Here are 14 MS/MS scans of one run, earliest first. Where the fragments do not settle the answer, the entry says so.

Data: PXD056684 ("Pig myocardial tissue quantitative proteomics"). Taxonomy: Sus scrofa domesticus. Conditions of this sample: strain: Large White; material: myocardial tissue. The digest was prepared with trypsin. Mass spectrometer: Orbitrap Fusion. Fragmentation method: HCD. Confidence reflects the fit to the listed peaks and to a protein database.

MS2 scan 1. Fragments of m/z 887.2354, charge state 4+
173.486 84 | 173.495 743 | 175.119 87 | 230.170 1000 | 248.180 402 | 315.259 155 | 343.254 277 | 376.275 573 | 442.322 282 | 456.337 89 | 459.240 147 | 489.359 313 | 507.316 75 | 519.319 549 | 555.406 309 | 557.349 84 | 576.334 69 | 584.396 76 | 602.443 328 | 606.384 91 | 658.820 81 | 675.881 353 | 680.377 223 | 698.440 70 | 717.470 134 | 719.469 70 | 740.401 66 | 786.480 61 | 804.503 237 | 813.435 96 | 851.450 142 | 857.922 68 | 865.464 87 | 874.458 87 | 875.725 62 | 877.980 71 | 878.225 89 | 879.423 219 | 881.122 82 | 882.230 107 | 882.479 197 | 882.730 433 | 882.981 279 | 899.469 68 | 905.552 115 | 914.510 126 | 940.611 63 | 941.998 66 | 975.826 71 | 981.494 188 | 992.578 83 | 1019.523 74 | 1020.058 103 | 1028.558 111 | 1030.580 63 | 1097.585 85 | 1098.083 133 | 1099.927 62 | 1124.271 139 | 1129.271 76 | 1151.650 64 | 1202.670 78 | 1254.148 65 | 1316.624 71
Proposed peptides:
* (+229.16)-LVIPNRDPTDESK(+229.16)DSSGPANSTSDLLK(+229.16) as its M+2 isotope: 99%
Cleavages seen: 15 of 26; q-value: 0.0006; Precursor neutral mass: 3544.912 Da (M+2 peak); Order not shown by the fragments: P4-D7, P8-D10, S12-D14, S15-A19
Peak annotations: 376.275 [y1] | 489.359 [y2] | 602.443 [y3] | 717.470 [y4] | 804.503 [y5] | 905.552 [y6] | 992.578 [y7] | 1097.585 [y17^2] | 1254.148 [y20^2] | 343.254 [b1] | 442.322 [b2] | 555.406 [b3] | 519.319 [b7^2] | 675.881 [b10^2] | 740.401 [b11^2] | 1020.058 [b14^2] | 680.377 [b14^3] | 813.435 [b19^3] | 851.450 [b20^3] | 981.494 [b24^3] | 1098.083 [b16-18^2] | 315.259 [a1] | 882.230 [precursor-18^4] | 882.479 [precursor-17^4] | 230.170 [cleaved tag] | 882.730 [precursor-17^4 13C] | 882.981 [precursor-17^4 13C2]

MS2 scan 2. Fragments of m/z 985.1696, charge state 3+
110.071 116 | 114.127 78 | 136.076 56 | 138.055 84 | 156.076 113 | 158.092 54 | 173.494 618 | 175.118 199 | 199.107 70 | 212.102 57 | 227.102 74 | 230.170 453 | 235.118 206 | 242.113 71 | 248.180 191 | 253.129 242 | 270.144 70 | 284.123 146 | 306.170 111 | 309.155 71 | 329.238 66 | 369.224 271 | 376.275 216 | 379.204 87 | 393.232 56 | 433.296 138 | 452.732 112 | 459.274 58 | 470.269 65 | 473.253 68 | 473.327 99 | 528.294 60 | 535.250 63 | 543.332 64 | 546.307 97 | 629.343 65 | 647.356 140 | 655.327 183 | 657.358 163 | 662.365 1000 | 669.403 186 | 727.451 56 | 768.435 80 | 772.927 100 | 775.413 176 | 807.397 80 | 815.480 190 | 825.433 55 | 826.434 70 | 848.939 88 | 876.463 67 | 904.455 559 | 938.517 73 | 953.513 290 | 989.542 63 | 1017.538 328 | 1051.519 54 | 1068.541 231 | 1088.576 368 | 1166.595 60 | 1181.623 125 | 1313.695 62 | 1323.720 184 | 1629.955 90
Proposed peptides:
* (+229.16)-AASSTQELAPEGPATMLN(+0.98)GQGLQTPPR as its M+1 isotope: 90%
Cleavages seen: 14 of 26; Precursor neutral mass: 2952.487 Da (M+1 peak); Order not shown by the fragments: A1-S3, P10-M16, G19-Q20, G21-Q23
Peak annotations: 175.118 [y1] | 369.224 [y3] | 470.269 [y4] | 768.435 [y7] | 953.513 [y9] | 1068.541 [y10] | 1181.623 [y11] | 459.274 [b3] | 546.307 [b4] | 647.356 [b5] | 775.413 [b6] | 904.455 [b7] | 1017.538 [b8] | 1088.576 [b9] | 158.092 [y1-17] | 1051.519 [y10-17] | 528.294 [b4-18] | 629.343 [b5-18] | 876.463 [a7] | 989.542 [a8] | 270.144 [int. PAT] | 284.123 [int. PEG] | 230.170 [cleaved tag]

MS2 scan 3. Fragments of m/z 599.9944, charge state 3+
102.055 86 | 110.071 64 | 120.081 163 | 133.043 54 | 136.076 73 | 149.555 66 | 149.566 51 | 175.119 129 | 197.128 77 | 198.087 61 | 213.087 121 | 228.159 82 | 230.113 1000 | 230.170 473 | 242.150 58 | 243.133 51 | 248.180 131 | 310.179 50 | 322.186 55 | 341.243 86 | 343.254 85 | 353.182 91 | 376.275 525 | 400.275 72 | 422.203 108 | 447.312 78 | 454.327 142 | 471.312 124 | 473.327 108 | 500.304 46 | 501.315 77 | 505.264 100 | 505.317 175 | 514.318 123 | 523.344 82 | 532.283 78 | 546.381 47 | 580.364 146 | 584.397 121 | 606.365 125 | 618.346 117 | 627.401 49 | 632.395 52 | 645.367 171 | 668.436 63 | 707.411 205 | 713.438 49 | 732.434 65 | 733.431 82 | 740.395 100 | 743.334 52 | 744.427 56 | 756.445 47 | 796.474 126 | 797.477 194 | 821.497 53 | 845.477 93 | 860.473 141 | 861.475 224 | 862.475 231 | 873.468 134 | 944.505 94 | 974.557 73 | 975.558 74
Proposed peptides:
* (+229.16)-IQLC(+57.02)EALC(+57.02)GFK(+229.16) as its M+1 isotope: 90%
Cleavages seen: 10 of 10; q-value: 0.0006; Precursor neutral mass: 1796.961 Da (M+1 peak); Order not shown by the fragments: none
Peak annotations: 376.275 [y1] | 523.344 [y2] | 580.364 [y3] | 740.395 [y4] | 343.254 [b1] | 471.312 [b2] | 584.397 [b3] | 744.427 [b4] | 873.468 [b5] | 944.505 [b6] | 845.477 [a5] | 102.055 [immonium E] | 120.081 [immonium F] | 133.043 [immonium C(cam)] | 230.170 [cleaved tag]

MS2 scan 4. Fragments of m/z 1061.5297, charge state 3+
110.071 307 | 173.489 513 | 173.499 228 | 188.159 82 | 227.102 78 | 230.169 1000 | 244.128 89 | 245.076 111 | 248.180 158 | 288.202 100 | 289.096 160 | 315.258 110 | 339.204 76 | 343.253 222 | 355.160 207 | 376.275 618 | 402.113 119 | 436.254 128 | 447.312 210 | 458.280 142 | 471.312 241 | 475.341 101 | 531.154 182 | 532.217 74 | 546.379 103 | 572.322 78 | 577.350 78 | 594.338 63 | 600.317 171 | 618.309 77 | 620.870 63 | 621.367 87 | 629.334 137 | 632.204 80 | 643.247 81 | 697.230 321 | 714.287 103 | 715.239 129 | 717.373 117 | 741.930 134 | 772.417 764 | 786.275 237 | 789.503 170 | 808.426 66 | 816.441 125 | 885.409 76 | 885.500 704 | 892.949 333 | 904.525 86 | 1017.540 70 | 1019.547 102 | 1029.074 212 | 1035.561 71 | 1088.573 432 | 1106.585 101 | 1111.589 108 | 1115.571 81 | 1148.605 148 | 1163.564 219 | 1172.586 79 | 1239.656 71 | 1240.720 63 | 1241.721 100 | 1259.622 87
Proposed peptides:
* (+229.16)-LDC(+57.02)VVNNAGSHPPLQWPEETSIQGFR as its M+2 isotope: 90%
Cleavages seen: 11 of 25; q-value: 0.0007; Precursor neutral mass: 3181.567 Da (M+2 peak); Order not shown by the fragments: N6-A8, P12-W16, P17-E19, T20-R26
Peak annotations: 808.426 [y7] | 1163.564 [y10] | 892.949 [y15^2] | 343.253 [b1] | 458.280 [b2] | 618.309 [b3] | 717.373 [b4] | 816.441 [b5] | 1115.571 [b8] | 1172.586 [b9] | 1259.622 [b10] | 315.258 [a1] | 110.071 [immonium H] | 230.169 [cleaved tag]

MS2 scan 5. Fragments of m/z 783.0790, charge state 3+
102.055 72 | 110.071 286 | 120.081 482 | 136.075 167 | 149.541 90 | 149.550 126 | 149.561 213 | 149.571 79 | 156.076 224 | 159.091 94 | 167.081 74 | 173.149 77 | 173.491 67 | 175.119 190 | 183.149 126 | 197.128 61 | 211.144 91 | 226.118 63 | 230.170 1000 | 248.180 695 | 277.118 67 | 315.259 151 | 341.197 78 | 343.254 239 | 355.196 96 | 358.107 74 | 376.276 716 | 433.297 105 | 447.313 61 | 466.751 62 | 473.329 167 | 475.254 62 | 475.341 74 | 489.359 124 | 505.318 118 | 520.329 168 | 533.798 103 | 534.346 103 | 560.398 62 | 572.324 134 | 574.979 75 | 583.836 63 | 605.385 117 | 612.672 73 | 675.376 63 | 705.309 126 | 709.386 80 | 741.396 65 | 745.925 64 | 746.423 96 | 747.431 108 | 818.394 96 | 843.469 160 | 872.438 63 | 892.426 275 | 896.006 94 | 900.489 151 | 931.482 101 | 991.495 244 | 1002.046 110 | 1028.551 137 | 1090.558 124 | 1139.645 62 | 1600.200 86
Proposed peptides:
* (+229.16)-LFPNTM(+15.99)LFASEAC(+57.02)VGSK(+229.16) as its M+1 isotope: 35%
Precursor neutral mass: 2346.215 Da (M+1 peak)
Peak annotations: 376.276 [y1] | 520.329 [y3] | 343.254 [b1] | 931.482 [b6-18] | 315.259 [a1] | 102.055 [immonium E] | 120.081 [immonium F] | 230.170 [cleaved tag]

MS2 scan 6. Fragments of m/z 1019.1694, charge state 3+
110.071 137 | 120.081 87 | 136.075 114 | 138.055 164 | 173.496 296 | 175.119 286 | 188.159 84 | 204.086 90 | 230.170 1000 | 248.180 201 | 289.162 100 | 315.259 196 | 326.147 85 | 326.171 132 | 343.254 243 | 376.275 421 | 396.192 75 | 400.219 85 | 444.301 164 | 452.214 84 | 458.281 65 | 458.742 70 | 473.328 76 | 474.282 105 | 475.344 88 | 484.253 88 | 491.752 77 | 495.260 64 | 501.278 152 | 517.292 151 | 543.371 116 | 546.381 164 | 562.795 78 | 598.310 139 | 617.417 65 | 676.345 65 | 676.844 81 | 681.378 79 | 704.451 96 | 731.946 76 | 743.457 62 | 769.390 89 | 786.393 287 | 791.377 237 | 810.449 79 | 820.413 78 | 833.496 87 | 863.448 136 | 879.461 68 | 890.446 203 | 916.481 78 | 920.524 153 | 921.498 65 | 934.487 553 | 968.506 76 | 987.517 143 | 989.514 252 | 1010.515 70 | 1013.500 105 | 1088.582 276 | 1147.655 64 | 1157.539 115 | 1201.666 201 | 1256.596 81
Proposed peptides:
* (+229.16)-LTVLNMMK(+229.16)DDEGEYTFYAGENR as its M+1 isotope: 55%
Precursor neutral mass: 3054.486 Da (M+1 peak)
Peak annotations: 175.119 [y1] | 289.162 [y2] | 343.254 [b1] | 444.301 [b2] | 543.371 [b3] | 810.449 [b10^2] | 315.259 [a1] | 120.081 [immonium F] | 136.075 [immonium Y] | 230.170 [cleaved tag]

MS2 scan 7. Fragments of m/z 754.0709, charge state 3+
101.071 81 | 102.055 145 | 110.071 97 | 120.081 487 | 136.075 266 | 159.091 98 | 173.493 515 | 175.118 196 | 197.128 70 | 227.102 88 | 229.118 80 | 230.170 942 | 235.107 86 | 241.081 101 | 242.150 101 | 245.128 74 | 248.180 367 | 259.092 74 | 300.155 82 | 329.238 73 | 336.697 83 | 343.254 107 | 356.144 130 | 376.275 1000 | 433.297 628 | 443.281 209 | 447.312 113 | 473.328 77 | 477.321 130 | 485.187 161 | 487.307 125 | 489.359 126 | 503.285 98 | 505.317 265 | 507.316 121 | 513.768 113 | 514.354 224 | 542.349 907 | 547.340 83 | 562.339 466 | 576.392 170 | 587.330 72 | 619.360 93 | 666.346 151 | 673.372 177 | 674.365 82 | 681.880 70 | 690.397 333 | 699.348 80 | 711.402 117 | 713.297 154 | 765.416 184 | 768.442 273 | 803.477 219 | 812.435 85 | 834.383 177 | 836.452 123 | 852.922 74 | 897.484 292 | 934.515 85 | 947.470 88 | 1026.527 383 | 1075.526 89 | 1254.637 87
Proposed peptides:
* (+229.16)-VNVPEEELDAMLQEGK(+229.16) as its M+1 isotope: 99%
Cleavages seen: 13 of 15; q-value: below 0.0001; Precursor neutral mass: 2259.191 Da (M+1 peak); Order not shown by the fragments: P4-E5, L8-D9
Peak annotations: 376.275 [y1] | 433.297 [y2] | 562.339 [y3] | 690.397 [y4] | 803.477 [y5] | 934.515 [y6] | 503.285 [y7^2] | 329.238 [b1] | 443.281 [b2] | 542.349 [b3] | 768.442 [b5] | 897.484 [b6] | 1026.527 [b7] | 1254.637 [b9] | 673.372 [y4-17] | 336.697 [y4-18^2] | 514.354 [a3] | 197.128 [int. VP] | 227.102 [int. PE] | 229.118 [int. LD] | 241.081 [int. EE-18] | 242.150 [int. LQ] | 259.092 [int. EE] | 300.155 [int. LDA] | 356.144 [int. PEE] | 485.187 [int. PEEE] | 713.297 [int. PEEELD] | 101.071 [immonium Q] | 102.055 [immonium E] | 230.170 [cleaved tag]

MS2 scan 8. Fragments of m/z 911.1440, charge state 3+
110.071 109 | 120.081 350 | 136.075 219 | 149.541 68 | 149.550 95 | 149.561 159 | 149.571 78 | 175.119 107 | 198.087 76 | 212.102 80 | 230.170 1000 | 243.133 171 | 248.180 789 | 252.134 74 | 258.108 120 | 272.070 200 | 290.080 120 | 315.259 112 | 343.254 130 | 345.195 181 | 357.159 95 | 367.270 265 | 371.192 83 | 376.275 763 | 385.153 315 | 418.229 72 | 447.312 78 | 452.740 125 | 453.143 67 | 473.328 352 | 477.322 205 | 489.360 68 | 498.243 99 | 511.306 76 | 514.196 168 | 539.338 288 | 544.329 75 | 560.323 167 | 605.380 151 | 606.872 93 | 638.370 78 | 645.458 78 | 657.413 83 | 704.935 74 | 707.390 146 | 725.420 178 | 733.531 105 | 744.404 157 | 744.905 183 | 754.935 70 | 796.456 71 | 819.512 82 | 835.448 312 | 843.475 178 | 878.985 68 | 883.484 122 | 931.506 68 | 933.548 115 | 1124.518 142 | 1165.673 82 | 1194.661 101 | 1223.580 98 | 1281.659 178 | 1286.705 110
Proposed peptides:
* (+229.16)-ASATFQC(+57.02)EVLLPATESAWYK(+229.16) as its M+1 isotope: 99%
Cleavages seen: 11 of 19; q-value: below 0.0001; Precursor neutral mass: 2730.410 Da (M+1 peak); Order not shown by the fragments: A1-T4, C7-E8, P12-E15
Peak annotations: 376.275 [y1] | 539.338 [y2] | 725.420 [y3] | 796.456 [y4] | 883.484 [y5] | 1281.659 [y9] | 560.323 [b4] | 707.390 [b5] | 835.448 [b6] | 1124.518 [b8] | 1223.580 [b9] | 120.081 [immonium F] | 136.075 [immonium Y] | 230.170 [cleaved tag]

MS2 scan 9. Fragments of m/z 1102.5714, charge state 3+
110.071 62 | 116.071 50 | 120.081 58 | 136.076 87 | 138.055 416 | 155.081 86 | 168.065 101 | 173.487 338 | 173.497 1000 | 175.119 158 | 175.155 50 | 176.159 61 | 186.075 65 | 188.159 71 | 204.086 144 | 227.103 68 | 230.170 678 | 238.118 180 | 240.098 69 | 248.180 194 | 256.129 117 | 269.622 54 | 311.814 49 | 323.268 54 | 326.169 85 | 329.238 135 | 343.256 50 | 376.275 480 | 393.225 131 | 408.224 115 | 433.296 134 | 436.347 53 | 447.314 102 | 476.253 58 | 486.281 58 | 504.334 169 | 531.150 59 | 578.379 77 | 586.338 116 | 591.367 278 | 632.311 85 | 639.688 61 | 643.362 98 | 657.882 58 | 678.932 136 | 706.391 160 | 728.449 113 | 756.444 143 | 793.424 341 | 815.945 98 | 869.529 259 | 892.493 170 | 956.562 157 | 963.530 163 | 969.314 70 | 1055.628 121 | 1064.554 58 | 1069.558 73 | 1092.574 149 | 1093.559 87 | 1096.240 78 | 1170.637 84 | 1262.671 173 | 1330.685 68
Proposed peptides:
* (+229.16)-VGEAGLLSVDC(+57.02)SEAGPGTLGLEAVSDSGAK(+229.16) as its M+1 isotope: 99%
Cleavages seen: 19 of 29; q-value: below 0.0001; Precursor neutral mass: 3304.692 Da (M+1 peak); Order not shown by the fragments: G2-A4, D10-C11, S12-G15, P16-L19, G20-L21
Peak annotations: 376.275 [y1] | 447.314 [y2] | 504.334 [y3] | 591.367 [y4] | 706.391 [y5] | 793.424 [y6] | 892.493 [y7] | 963.530 [y8] | 1092.574 [y9] | 1262.671 [y11] | 815.945 [y15^2] | 329.238 [b1] | 586.338 [b4] | 643.362 [b5] | 756.444 [b6] | 869.529 [b7] | 956.562 [b8] | 1055.628 [b9] | 1330.685 [b11] | 728.449 [a6] | 1096.240 [precursor-18^3] | 238.118 [int. PGT-18] | 256.129 [int. PGT] | 230.170 [cleaved tag]

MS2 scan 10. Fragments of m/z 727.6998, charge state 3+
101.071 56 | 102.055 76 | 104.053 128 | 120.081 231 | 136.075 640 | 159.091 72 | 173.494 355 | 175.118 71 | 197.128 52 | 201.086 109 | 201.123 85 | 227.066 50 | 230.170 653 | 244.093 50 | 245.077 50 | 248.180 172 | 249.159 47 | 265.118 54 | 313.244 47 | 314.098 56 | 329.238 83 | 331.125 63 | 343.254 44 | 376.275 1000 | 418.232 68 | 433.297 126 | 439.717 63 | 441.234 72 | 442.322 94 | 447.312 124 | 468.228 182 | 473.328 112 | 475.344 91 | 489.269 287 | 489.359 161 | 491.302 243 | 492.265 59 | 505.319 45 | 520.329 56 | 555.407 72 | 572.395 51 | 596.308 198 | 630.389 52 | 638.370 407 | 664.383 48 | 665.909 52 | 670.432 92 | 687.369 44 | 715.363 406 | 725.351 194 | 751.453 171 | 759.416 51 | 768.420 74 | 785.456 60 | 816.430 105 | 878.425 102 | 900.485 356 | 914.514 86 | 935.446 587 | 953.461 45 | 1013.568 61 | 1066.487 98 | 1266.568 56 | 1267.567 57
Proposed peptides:
* (+229.16)-MGAPEYGMAEYLFDK(+229.16) as its M+1 isotope: 99%
Cleavages seen: 11 of 14; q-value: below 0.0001; Precursor neutral mass: 2180.078 Da (M+1 peak); Order not shown by the fragments: M1-G2, P4-E5, A9-E10
Peak annotations: 376.275 [y1] | 491.302 [y2] | 638.370 [y3] | 751.453 [y4] | 914.514 [y5] | 418.232 [b2] | 489.269 [b3] | 715.363 [b5] | 878.425 [b6] | 935.446 [b7] | 1066.487 [b8] | 1266.568 [b10] | 687.369 [a5] | 201.086 [int. AE] | 102.055 [immonium E] | 104.053 [immonium M] | 120.081 [immonium F] | 136.075 [immonium Y] | 230.170 [cleaved tag] | 1267.567 [b10 13C]

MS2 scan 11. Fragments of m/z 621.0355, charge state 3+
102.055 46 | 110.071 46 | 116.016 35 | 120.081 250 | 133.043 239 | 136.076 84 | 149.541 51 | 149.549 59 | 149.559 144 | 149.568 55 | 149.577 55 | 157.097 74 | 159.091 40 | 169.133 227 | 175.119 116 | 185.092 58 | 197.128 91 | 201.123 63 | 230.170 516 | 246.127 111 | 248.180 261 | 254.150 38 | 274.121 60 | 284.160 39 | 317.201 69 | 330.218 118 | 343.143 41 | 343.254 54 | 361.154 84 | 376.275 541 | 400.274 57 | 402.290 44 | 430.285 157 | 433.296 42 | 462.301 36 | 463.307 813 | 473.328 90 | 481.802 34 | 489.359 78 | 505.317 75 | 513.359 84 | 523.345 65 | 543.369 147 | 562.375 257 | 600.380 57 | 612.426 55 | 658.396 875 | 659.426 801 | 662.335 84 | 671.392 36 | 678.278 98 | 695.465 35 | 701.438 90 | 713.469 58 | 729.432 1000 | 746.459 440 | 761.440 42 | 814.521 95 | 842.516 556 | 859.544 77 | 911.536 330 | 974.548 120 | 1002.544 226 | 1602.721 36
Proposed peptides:
* (+229.16)-SLLDALC(+57.02)ISPVSK(+229.16): 99%
Error: +2.7 ppm; Cleavages seen: 12 of 12; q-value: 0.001; Precursor neutral mass: 1860.085 Da; Order not shown by the fragments: none
Peak annotations: 376.275 [y1] | 463.307 [y2] | 562.375 [y3] | 659.426 [y4] | 330.218 [y4^2] | 746.459 [y5] | 859.544 [y6] | 317.201 [b1] | 430.285 [b2] | 543.369 [b3] | 658.396 [b4] | 729.432 [b5] | 842.516 [b6] | 1002.544 [b7] | 402.290 [a2] | 701.438 [a5] | 814.521 [a6] | 974.548 [a7] | 157.097 [int. SP-28] | 169.133 [int. PV-28] | 185.092 [int. SP] | 197.128 [int. PV] | 201.123 [int. IS] | 246.127 [int. LC(+57.02)-28] | 274.121 [int. LC(+57.02)] | 284.160 [int. SPV] | 343.143 [int. C(+57.02)IS-18] | 361.154 [int. C(+57.02)IS] | 133.043 [immonium C(cam)] | 230.170 [cleaved tag]

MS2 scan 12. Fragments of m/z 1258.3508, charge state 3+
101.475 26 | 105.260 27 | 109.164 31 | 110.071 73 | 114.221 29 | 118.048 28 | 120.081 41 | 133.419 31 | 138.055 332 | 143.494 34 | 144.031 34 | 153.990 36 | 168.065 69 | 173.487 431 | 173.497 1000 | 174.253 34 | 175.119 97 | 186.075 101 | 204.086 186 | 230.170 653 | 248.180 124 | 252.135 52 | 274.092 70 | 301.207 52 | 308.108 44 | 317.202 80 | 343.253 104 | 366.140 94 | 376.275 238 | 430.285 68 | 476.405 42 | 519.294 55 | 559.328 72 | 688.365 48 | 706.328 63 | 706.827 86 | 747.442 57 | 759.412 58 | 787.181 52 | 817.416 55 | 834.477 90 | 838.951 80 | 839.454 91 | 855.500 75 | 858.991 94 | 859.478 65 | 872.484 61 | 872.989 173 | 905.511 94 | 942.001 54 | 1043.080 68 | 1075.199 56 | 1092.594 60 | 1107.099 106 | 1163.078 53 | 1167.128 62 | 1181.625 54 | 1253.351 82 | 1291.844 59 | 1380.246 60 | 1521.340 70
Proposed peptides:
* (+229.16)-SLEEENLETLK(+229.16)PLEEGNQELLASLEEK(+229.16) as its M+1 isotope: 90%
Cleavages seen: 11 of 26; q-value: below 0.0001; Precursor neutral mass: 3772.031 Da (M+1 peak); Order not shown by the fragments: N6-K11, P12-E15, G16-L21, L24-E26
Peak annotations: 376.275 [y1] | 747.442 [y4] | 834.477 [y5] | 905.511 [y6] | 317.202 [b1] | 430.285 [b2] | 559.328 [b3] | 688.365 [b4] | 817.416 [b5] | 872.989 [b11^2] | 1107.099 [b15^2] | 230.170 [cleaved tag]

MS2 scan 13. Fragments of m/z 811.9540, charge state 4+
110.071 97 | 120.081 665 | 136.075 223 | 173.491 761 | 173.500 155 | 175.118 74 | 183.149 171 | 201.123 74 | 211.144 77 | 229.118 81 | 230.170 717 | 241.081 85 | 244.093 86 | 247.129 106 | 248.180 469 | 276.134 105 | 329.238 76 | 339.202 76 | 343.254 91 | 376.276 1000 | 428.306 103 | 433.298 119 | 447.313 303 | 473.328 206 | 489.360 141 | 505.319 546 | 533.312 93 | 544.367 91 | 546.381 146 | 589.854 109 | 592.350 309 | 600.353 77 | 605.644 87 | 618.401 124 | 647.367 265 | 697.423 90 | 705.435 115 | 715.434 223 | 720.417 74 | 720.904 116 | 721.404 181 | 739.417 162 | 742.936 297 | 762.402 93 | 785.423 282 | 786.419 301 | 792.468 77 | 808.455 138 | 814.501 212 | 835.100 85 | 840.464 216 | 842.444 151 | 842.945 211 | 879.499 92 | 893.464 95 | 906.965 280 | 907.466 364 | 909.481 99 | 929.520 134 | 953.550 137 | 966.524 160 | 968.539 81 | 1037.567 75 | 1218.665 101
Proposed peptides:
* (+229.16)-VVWTVFQEPIQLHENQILTFSEK(+229.16) as its M+1 isotope: 95%
Cleavages seen: 11 of 22; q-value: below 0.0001; Precursor neutral mass: 3243.787 Da (M+1 peak); Order not shown by the fragments: W3-T4, F6-E8, P9-I17
Peak annotations: 376.276 [y1] | 505.319 [y2] | 592.350 [y3] | 739.417 [y4] | 840.464 [y5] | 953.550 [y6] | 329.238 [b1] | 428.306 [b2] | 715.434 [b4] | 814.501 [b5] | 1218.665 [b8] | 721.404 [y4-18] | 697.423 [b4-18] | 339.202 [int. PIQ] | 110.071 [immonium H] | 120.081 [immonium F] | 230.170 [cleaved tag]

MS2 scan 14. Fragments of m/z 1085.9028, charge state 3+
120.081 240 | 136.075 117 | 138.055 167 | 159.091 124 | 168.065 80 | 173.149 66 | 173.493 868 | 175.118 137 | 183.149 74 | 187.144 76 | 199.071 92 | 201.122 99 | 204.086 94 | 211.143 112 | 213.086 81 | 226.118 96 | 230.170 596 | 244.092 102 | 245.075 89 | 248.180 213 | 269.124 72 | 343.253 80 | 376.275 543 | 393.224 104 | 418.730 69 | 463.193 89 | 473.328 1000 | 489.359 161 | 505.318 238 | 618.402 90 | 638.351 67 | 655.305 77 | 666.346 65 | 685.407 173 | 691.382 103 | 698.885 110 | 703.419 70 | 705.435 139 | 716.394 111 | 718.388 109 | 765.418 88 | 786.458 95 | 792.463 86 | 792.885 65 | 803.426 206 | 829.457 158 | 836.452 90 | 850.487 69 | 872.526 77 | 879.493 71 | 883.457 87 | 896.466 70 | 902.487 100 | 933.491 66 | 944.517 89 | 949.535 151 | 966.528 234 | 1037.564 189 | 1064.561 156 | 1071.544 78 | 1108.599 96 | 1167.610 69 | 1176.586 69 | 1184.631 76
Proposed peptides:
* (+229.16)-VNC(+57.02)ISPGNIWTPLWEELAASTPDPK(+229.16) as its M+2 isotope: 90%
Cleavages seen: 9 of 24; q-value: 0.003; Precursor neutral mass: 3254.687 Da (M+2 peak); Order not shown by the fragments: V1-I4, P6-N8, W10-A18, A19-S20, P22-D23
Peak annotations: 376.275 [y1] | 473.328 [y2] | 685.407 [y4] | 786.458 [y5] | 944.517 [y7] | 716.394 [b4] | 803.426 [b5] | 1071.544 [b8] | 1184.631 [b9] | 933.491 [y15-18^2] | 883.457 [b6-17] | 1167.610 [b9-17] | 269.124 [int. PGN] | 655.305 [int. PLWEE] | 159.091 [immonium W] | 230.170 [cleaved tag]